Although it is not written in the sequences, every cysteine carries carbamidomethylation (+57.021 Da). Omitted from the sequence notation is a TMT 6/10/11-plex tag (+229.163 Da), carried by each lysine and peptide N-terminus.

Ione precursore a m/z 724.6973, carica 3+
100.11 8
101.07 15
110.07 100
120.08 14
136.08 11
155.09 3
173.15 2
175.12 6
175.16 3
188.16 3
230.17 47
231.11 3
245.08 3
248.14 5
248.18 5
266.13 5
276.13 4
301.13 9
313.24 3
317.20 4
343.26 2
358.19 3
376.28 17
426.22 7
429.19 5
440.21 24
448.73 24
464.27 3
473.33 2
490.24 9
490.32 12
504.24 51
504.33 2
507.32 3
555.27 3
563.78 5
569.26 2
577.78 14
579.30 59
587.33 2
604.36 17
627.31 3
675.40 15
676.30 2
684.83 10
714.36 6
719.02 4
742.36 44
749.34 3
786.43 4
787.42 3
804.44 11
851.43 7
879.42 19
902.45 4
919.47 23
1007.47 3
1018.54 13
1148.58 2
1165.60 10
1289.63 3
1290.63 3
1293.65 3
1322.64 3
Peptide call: SFDYHQFVDEANNK (secure, 99%)
Elemental formula: C92[13C]8H144N22[15N]2O30; Calculated mass: 2171.0689 Da; Mass error: +0.5 ppm; Share of listed intensity explained: 85%; Bonds covered: 13 of 13; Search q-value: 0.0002; From protein: Apolipoprotein B (APOB, A0A8I3S4D1); Observed mass: 2171.070 Da; Order taken from the database: none
Peak labels: 101.07 = Q immonium, 110.07 = H immonium, 120.08 = F immonium, 136.08 = Y immonium, 230.17 = cleaved tag, 245.08 = int DE, 248.14 = int QF-CO, 266.13 = int HQ, 276.13 = int QF, 301.13 = int YH, 317.20 = b1, 376.28 = y1, 429.19 = int YHQ, 440.21 = b5²⁺, 464.27 = b2, 490.32 = y2, 504.24 = b6²⁺, 569.26 = b7-NH3²⁺, 577.78 = b7²⁺, 579.30 = b3, 587.33 = y3-NH3, 604.36 = y3, 627.31 = b8²⁺, 675.40 = y4, 684.83 = b9²⁺, 714.36 = a4, 719.02 = parent-NH3³⁺, 742.36 = b4, 749.34 = b10²⁺, 786.43 = y5-H2O, 787.42 = y5-NH3, 804.44 = y5, 851.43 = a5, 879.42 = b5, 902.45 = y6-NH3, 919.47 = y6, 1007.47 = b6, 1018.54 = y7, 1148.58 = y8-NH3, 1165.60 = y8

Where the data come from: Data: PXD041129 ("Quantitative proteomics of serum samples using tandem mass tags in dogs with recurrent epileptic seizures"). Taxonomy: Canis lupus. The sample: material: serum. The peptides result from digestion with trypsin. The instrument was Q Exactive.